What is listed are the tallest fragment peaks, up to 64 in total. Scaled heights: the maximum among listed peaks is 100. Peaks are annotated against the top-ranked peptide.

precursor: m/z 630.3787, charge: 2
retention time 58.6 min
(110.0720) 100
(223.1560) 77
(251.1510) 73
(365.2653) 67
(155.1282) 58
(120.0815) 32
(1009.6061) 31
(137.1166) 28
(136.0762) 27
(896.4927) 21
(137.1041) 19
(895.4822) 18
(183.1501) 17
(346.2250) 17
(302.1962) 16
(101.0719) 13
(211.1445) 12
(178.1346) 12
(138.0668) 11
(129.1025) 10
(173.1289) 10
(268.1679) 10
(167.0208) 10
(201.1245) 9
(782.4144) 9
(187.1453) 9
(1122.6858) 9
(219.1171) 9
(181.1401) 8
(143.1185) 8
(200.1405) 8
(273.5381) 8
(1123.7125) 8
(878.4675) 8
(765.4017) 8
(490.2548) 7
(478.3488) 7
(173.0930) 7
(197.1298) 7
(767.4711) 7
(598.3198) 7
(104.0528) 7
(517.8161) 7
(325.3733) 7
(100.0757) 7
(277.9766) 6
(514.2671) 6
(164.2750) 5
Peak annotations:
- imm. H, 110.0720
- y1-H2O+, 137.1166
- y1+, 155.1282
- int. LP-CO, 183.1501
- int. LP, 211.1445
- a2+, 223.1560
- b2+, 251.1510
- b3-H2O+, 346.2250
- y3+, 365.2653
- y4+, 478.3488
- y7+, 767.4711
- b7+, 782.4144
- b8+, 895.4822
- y9+, 1009.6061
- y10+, 1122.6858
Ranking:
#1 HLLETSTLPIK[Label:13C(6)15N(2)] (prob. 99%)
Formula: C51[13C]6H98N12[15N]2O17
Calculated monoisotopic mass: 1258.7376 Da
Precursor error: +4.1 ppm
Bonds covered: 6 of 10
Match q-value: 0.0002
From protein: Aftiphilin (AFTPH, Q6ULP2)
Position in protein: 677-687
Residues the ladder does not order: L3-E4, T5-T7, P9-I10

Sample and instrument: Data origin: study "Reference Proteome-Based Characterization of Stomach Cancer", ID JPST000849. The origin of the sample is Homo sapiens. Conditions of this sample: strain: SNU-16; material: cells; health: stomach cancer; fraction: fraction 6. The digesting enzyme was trypsin. Note that the data were acquired on Q Exactive with HCD fragmentation.